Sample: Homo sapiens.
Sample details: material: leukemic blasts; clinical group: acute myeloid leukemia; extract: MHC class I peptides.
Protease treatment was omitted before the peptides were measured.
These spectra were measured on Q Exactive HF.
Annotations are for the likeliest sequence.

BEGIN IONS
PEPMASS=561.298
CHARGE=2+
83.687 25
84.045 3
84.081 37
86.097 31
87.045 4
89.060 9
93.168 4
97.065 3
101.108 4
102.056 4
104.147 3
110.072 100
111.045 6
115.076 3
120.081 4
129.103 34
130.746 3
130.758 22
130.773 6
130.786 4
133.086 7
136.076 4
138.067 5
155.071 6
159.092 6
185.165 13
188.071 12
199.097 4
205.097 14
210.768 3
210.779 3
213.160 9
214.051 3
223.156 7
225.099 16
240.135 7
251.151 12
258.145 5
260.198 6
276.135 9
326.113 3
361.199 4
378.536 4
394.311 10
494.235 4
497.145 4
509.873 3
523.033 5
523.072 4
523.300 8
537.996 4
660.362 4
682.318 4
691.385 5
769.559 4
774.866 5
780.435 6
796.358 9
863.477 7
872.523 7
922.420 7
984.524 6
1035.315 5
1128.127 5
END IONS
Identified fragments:
m/z 205.097: y1
m/z 276.135: y2
m/z 984.524: y9
m/z 225.099: b2
m/z 523.300: b5
m/z 660.362: b6
m/z 240.135: int(SVA-H2O)
m/z 258.145: int(SVA)
m/z 84.081: immonium K-NH3
m/z 101.108: immonium K
m/z 110.072: immonium H
m/z 159.092: immonium W
Putative peptide: HSAKVHSVAW
Assignment confidence: high
Modifications: none | Formula: C51H76N16O13 | Explained intensity: 37% | Protein: THO complex subunit 3 (THOC3, Q96J01) | Protein's organism: Homo sapiens